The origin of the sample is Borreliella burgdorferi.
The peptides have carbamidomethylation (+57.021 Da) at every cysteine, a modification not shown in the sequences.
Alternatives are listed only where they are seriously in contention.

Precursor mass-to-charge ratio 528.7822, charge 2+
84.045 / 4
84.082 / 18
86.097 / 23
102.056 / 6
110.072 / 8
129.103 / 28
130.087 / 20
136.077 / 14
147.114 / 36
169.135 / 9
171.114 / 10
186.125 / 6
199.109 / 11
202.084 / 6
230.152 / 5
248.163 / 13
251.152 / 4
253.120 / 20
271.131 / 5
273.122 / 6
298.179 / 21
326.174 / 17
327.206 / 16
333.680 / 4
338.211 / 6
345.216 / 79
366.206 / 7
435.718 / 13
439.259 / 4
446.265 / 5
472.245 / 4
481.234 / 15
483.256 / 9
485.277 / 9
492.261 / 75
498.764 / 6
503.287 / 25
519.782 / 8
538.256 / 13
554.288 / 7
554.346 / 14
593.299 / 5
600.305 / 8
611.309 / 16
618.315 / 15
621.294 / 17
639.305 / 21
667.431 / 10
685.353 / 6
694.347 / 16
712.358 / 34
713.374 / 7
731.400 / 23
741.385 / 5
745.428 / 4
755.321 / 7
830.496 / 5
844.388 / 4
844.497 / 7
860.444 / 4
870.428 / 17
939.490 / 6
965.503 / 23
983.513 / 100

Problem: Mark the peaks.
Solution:
* 147.114 = y(1)
* 503.287 = y(4)
* 618.315 = y(5)
* 731.400 = y(6)
* 366.206 = y(6)++
* 326.174 = b(3)
* 439.259 = b(4)
* 554.288 = b(5)
* 129.103 = y(1)-H2O
* 130.087 = y(1)-NH3
* 485.277 = y(4)-H2O
* 600.305 = y(5)-H2O
* 84.045 = a(1)
* 298.179 = a(3)
* 519.782 = precursor-H2O++
* 84.082 = imm K-NH3
* 86.097 = imm L/I
* 102.056 = imm E

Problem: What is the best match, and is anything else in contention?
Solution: [-18.0106]-EITIN[+0.9840]EINK (98%)